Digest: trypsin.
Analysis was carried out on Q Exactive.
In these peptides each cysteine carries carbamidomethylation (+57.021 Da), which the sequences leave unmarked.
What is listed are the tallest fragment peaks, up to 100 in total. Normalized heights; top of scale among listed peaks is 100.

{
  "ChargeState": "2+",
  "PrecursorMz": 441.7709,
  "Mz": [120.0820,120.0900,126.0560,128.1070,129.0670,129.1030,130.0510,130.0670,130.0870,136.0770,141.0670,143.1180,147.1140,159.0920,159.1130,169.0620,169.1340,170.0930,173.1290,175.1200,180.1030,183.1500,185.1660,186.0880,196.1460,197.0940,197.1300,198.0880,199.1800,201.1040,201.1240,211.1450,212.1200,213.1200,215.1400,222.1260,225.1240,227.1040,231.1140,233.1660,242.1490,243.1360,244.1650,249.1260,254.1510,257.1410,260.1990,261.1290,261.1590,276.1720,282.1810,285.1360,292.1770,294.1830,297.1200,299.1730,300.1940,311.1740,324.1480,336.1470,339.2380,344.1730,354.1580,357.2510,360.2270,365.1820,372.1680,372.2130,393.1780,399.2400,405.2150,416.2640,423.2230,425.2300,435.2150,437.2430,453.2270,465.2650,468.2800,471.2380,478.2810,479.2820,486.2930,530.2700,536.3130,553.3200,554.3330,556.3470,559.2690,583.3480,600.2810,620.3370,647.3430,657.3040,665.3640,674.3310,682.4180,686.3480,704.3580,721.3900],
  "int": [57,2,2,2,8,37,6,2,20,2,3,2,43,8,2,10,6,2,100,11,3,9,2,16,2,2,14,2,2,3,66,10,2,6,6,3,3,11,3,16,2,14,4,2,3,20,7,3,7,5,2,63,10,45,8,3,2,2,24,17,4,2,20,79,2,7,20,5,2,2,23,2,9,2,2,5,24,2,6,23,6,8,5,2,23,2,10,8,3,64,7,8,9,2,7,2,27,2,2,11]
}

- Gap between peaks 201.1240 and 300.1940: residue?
  Peak-to-peak difference 99.0700; matches valine (V), residue mass 99.0684.

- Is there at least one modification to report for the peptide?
  The answer is no.

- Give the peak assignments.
  y1 +K (147.11), y2 +L (260.20), y3 +P (357.25), y4 +E (486.29), y5 +P (583.35), y5^2 (292.18), y6 +V (682.42), b2 +SL (201.12), b3 +V (300.19), y1-H2O (129.10), y1-NH3 (130.09), y3-H2O (339.24), y4-H2O (468.28), b3-H2O (282.18), a2 (173.13), VPEP internal (423.22), PEPL internal (437.24)

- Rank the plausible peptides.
  1. SLVPEPLK: near certain, 99%